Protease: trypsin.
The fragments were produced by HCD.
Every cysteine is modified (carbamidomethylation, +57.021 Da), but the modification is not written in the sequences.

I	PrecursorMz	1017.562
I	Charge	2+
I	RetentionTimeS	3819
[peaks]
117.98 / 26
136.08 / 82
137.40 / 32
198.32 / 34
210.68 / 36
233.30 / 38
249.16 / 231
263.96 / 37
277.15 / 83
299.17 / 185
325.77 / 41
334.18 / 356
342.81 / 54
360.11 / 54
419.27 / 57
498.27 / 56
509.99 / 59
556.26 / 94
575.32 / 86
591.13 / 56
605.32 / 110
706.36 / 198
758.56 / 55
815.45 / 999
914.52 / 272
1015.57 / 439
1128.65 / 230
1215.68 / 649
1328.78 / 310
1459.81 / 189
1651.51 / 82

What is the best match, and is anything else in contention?
YLGLQMLSLTVPLSEELK (99%)

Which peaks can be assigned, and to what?
136.08 Imm-Y, 249.16 a2, 277.15 b2, 299.17 internal GLQ, 334.18 b3, 556.26 internal PLSEE, 575.32 b5, 605.32 y5, 706.36 b6, 815.45 y7, 914.52 y8, 1015.57 y9, 1128.65 y10, 1215.68 y11, 1328.78 y12, 1459.81 y13